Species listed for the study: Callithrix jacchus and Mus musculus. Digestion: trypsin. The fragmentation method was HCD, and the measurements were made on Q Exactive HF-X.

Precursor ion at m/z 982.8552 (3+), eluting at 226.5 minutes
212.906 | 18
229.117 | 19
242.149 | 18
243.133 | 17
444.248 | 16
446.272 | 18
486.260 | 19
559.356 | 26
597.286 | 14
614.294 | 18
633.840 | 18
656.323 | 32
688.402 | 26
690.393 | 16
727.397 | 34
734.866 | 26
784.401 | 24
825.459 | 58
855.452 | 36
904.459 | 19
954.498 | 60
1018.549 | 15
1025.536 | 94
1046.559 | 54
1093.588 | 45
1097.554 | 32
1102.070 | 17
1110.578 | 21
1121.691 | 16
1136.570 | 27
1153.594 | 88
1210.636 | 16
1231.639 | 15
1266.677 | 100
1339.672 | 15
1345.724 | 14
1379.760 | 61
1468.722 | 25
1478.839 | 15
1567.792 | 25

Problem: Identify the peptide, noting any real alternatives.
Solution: KLEDQLQGGQLEEVILQAEHELSLAR (99%)

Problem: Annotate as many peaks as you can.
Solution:
EV internal 229.117
QL internal 242.149
LE internal 243.133
y4 446.272
b4 486.260
y5 559.356
b5-NH3 597.286
y11++ 633.840
y6 688.402
y12++ 690.393
b6 727.397
b13++ 734.866
b14++ 784.401
y7 825.459
b7 855.452
y8 954.498
y9 1025.536
y19++ 1046.559
b10 1097.554
y20-NH3++ 1102.070
y20++ 1110.578
y10-NH3 1136.570
y10 1153.594
b11 1210.636
y11 1266.677
b12 1339.672
y12 1379.760
b13 1468.722
y13 1478.839
b14 1567.792

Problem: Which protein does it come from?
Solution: NADH dehydrogenase [ubiquinone] 1 alpha subcomplex subunit 5 (A0A8I3X1K8, Callithrix jacchus), residues 87 to 112 (not unique: other genes encoding it, 2).

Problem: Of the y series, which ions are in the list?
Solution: y4, y5, y6, y7, y8, y9, y10, y11, y12, y13, y19 and y20.

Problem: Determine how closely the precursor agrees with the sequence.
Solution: The calculated m/z comes out at 982.8559, for an error of -0.7 ppm.